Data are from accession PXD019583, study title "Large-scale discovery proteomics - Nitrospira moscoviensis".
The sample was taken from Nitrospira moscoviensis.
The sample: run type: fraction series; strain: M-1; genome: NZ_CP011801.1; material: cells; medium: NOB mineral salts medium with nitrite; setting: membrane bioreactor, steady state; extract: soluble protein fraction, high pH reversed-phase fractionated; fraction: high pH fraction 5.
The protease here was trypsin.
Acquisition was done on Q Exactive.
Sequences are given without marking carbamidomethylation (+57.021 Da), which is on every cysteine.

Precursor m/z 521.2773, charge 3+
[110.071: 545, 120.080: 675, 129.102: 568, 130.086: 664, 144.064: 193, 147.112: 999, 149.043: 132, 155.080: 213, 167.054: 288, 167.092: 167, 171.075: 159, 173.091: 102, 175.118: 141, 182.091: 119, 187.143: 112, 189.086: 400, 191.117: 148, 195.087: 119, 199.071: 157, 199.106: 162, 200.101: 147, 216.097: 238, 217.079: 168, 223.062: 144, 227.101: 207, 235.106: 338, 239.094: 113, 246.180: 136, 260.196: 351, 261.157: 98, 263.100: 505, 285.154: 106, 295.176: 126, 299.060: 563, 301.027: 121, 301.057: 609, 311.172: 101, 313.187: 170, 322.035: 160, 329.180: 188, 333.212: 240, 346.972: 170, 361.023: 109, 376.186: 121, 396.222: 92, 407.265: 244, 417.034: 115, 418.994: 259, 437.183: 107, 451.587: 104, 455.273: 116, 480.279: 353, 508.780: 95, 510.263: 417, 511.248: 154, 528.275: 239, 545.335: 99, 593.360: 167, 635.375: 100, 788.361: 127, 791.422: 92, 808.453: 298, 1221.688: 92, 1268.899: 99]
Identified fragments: y1 = 147.11, y2 = 246.18, y3 = 333.21, y4 = 480.28, y5 = 593.36, y7 = 808.45, b2 = 200.10, b3 = 313.19, b5 = 528.28, y1-H2O = 129.10, y1-NH3 = 130.09, y7-NH3 = 791.42, b2-H2O = 182.09, b3-H2O = 295.18, b4-H2O = 396.22, b5-H2O = 510.26, b5-NH3 = 511.25, int ITN-H2O = 311.17, int ITN = 329.18, immonium F = 120.08
Candidate sequences: {"QAITNPENTIFSVK": "very high"}
Formula: C69H112N18O23
Theoretical neutral mass: 1560.8148 Da
Matched intensity: 41%
Bonds covered: 9 of 13
Precursor neutral mass: 1560.810 Da
Residues the ladder does not order: Q1-A2, T4-N5, P6-E7, N8-T9